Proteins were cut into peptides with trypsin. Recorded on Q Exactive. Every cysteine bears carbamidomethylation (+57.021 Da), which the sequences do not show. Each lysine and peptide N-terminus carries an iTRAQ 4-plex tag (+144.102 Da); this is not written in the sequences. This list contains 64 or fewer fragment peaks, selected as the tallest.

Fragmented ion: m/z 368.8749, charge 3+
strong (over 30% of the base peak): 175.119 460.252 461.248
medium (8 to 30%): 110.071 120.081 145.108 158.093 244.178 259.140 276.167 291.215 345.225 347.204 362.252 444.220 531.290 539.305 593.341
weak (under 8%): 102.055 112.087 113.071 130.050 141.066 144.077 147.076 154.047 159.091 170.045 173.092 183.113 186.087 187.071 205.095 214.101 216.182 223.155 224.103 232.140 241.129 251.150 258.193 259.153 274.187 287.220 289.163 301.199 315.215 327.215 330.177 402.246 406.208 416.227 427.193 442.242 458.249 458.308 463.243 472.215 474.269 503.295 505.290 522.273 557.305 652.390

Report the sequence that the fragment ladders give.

The neutral mass is 1103.603 Da for the 3+ precursor at m/z 368.8749.

The y series goes from the C-terminus, and its starting value is water plus a proton (19.018):
y1 175.119: +156.101 = R
y2 276.167: +101.048 = T
y3 347.204: +71.037 = A
y4 461.248: +114.044 = N
What is left from the last y ion to MH+: 643.36 = a gap of unknown composition

The b-ion series, read from the N-terminus, with a start of 1.007 (one proton):
b1 244.178: +243.171 = V with the terminal +144.10
b2 345.225: +101.047 = T
b3 460.252: +115.027 = D
b4 531.290: +71.038 = A

From b 531.290, y 461.248 and the neutral mass: 113.08 = L/I

The peptide comes out as VTDALNATR, calculated mass 1103.606 Da. The mass differences alone cannot distinguish L from I.

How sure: very strong, 99%
Peak labels: y1 (175.119); y2 (276.167); y3 (347.204); y4 (461.248); b1 (244.178); b2 (345.225); b3 (460.252); b4 (531.290); y1-NH3 (158.093); y2-NH3 (259.140); y3-NH3 (330.177); y4-NH3 (444.220); y5-NH3 (557.305); b2-H2O (327.215); b3-H2O (442.242); a1 (216.182); a4 (503.295); internal AT (173.092); internal NA (186.087); internal DA (187.071); imm(R-NH3) (112.087); intact tag (145.108)